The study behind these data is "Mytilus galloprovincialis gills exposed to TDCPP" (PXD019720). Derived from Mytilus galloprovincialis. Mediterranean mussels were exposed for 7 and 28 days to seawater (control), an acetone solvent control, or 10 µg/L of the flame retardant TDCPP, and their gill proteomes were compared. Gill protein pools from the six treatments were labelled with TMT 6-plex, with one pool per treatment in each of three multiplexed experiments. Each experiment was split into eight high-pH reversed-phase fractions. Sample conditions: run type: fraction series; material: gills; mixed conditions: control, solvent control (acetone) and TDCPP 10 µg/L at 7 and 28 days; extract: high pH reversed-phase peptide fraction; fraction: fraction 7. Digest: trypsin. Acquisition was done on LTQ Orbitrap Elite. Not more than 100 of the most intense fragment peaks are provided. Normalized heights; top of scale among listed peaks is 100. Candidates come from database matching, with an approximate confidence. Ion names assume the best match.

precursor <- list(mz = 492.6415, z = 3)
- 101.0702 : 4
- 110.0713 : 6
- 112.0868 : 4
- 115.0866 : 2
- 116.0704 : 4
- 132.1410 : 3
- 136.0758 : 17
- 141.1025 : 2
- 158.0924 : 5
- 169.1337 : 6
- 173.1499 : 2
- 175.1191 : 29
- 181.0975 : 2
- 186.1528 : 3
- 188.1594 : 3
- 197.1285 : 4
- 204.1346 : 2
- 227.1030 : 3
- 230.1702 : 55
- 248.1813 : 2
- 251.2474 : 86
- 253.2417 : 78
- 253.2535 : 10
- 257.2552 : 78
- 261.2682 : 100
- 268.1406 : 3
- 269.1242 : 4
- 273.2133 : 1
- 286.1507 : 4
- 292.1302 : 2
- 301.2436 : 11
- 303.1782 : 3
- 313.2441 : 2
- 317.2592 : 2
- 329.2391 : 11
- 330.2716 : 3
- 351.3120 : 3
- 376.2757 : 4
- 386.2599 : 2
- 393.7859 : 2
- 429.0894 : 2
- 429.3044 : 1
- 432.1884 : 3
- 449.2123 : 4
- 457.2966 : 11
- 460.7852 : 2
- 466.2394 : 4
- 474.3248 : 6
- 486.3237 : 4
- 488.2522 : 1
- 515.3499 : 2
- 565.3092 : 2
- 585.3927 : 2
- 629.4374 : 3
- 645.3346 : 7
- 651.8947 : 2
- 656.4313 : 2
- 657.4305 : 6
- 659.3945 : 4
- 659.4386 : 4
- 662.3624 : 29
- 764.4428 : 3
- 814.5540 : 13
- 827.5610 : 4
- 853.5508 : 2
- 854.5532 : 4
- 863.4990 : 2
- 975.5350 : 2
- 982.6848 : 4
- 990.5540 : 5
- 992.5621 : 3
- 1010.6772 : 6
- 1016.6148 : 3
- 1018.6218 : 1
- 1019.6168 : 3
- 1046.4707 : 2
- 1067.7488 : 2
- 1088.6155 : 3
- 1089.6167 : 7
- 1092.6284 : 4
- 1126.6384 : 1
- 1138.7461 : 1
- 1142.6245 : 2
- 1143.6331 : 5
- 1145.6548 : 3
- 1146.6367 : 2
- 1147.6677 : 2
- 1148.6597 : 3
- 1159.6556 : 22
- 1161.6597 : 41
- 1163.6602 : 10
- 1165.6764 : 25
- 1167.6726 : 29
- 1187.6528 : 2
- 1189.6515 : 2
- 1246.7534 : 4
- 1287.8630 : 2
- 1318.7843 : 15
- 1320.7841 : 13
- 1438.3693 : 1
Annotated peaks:
m/z 175.1191: y1
m/z 303.1782: y2
m/z 466.2394: y3
m/z 565.3092: y4
m/z 662.3624: y5
m/z 1019.6168: y6
m/z 1147.6677: y7
m/z 329.2391: b1
m/z 457.2966: b2
m/z 814.5540: b3
m/z 1010.6772: b5
m/z 158.0924: y1-NH3
m/z 286.1507: y2-NH3
m/z 449.2123: y3-NH3
m/z 645.3346: y5-NH3
m/z 301.2436: a1
m/z 429.3044: a2
m/z 982.6848: a5
m/z 101.0702: Q immonium
m/z 112.0868: R-NH3 immonium
m/z 136.0758: Y immonium
m/z 230.1702: intact tag
Best hit: [TMT6plex]-VQK[TMT6plex]PVYQR 0.99
Matched intensity: 25% | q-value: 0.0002 | Protein: Eukaryotic translation initiation factor 3 subunit D (MGAL_10B036759, A0A8B6EC57) | Species: Mytilus galloprovincialis | Stretches of unproven order: none